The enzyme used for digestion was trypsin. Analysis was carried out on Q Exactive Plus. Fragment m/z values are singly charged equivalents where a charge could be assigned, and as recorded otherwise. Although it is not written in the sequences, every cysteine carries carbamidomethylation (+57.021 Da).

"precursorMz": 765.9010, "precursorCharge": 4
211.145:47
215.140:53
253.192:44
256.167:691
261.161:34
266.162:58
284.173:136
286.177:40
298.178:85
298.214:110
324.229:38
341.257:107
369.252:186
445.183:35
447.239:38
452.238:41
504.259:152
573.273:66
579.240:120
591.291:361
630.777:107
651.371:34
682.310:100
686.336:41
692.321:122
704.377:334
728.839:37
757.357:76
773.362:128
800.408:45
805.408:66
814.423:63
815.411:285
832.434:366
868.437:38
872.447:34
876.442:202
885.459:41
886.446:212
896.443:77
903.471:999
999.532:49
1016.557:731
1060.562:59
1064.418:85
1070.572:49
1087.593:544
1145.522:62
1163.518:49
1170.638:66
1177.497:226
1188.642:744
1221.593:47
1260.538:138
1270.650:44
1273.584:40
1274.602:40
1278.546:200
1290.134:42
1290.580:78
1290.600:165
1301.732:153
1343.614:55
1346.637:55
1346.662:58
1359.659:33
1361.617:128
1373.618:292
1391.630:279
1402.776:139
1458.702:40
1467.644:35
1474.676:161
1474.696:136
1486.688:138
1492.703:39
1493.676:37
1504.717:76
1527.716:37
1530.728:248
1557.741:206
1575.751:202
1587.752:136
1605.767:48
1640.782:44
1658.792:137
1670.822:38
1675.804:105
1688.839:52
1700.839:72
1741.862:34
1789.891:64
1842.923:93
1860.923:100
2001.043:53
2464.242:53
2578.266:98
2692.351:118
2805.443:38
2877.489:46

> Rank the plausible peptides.
* ALALLDCFRPGDESLTLTALAQLSGYHK (confidence 99%)

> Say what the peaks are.
284.173 (y2), 447.239 (y3), 504.259 (y4), 591.291 (y5), 704.377 (y6), 832.434 (y7), 903.471 (y8), 452.238 (y8(2+)), 1016.557 (y9), 1087.593 (y10), 1188.642 (y11), 1301.732 (y12), 651.371 (y12(2+)), 1402.776 (y13), 2001.043 (y19), 2464.242 (y22), 1290.134 (y23(2+)), 2692.351 (y24), 2805.443 (y25), 256.167 (b3), 369.252 (b4), 1060.562 (b9), 1458.702 (b13), 266.162 (y2-H2O), 814.423 (y7-H2O), 815.411 (y7-NH3), 885.459 (y8-H2O), 999.532 (y9-NH3), 1070.572 (y10-NH3), 1170.638 (y11-H2O), 886.446 (b8-H2O), 1741.862 (b16-H2O), 1270.650 (b24-NH3(2+)), 341.257 (a4), 215.140 (internal-LT), 286.177 (internal-LTA), 298.214 (internal-LAL), 445.183 (internal-SGYH), 579.240 (internal-DCFR)

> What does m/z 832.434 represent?
Peak m/z 832.434 -> y7: the last 7 residues (QLSGYHK), charge 1+.

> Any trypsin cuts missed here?
No missed sites.